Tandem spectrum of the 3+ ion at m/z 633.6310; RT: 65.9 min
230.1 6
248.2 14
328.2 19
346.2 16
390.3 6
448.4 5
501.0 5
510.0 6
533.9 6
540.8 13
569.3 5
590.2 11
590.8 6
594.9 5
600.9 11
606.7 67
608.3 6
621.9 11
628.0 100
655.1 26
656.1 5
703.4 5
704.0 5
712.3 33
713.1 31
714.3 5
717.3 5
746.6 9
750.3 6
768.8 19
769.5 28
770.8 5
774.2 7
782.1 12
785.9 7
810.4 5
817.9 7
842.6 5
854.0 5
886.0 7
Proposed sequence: QSM(ox)LDEIERDFEAATK
Probability correct: 0.99
Modifications: oxidation on M3
Chemical formula: C79H127N21O31S
Precursor error: -0.8 ppm
Intensity explained: 49%
Precursor neutral mass: 1897.871 Da
Order not shown by the fragments: E8-E12, T15-K16
Identified fragments: p-H2O+++ (628.0), y12++ (712.3), y11++ (655.1), y13++ (768.8), b3-NH3 (346.2), y2 (248.2), b13-H2O++ (782.1), y10++ (590.2), b12-H2O++ (746.6), y15++ (886.0), y9++ (533.9), y4 (390.3), y2-H2O (230.1), y14++ (842.6)

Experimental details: The sample comes from Arabidopsis thaliana. Sample details: genotype: DCS5 overexpression (YFP tag); treatment: immunoprecipitation bait DCS5 (YFP tag). Proteins were cut into peptides with trypsin. Recorded with HCD fragmentation (instrument: Orbitrap Fusion). Low-resolution MS/MS; allow 0.5 m/z on fragment masses.